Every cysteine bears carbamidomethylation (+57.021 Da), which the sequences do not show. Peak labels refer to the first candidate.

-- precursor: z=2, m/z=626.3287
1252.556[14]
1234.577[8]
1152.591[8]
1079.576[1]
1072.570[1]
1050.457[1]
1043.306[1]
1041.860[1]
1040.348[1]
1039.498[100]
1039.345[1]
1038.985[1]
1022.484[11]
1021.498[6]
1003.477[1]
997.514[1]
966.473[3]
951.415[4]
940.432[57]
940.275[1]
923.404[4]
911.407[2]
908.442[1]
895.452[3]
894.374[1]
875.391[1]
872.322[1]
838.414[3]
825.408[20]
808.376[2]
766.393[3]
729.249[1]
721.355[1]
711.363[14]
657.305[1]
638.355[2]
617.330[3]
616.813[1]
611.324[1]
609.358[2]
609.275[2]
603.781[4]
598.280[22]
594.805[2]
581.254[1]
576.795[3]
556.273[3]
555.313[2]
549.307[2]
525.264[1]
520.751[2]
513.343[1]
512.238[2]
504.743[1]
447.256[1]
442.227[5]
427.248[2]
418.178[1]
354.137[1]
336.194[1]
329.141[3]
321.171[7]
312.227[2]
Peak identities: 312.227 b(3); 321.171 y(3); 329.141 int(VDN); 427.248 b(4); 442.227 int(IVDN); 576.795 y(10)^2; 581.254 y(5)-17; 598.280 y(5); 617.330 precursor-18^2; 711.363 y(6); 808.376 y(7)-17; 825.408 y(7); 923.404 y(8)-17; 940.432 y(8); 1021.498 y(9)-18; 1022.484 y(9)-17; 1039.498 y(9); 1152.591 y(10)
Putative peptide: VIVDNLYNSSK - 99%
Modified residues: none; Molecular formula: C55H90N14O19; Monoisotopic mass: 1250.6507 Da; Explained intensity: 74%; Bonds covered: 7 of 10; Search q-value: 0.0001; Source protein: NAD-dependent epimerase/dehydratase domain-containing protein (PDIGIT_LOCUS1920, A0A9W4XKY6); Location: 98-108; Organism: Periconia digitata; Order not shown by the fragments: Y7-N8, S9-K11

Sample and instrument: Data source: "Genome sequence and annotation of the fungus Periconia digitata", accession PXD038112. The biological source of the sample is Periconia digitata. Experimental condition: strain: Y3 (CNCM I-4278); material: mycelium. The digest was prepared with trypsin. Run on timsTOF Pro.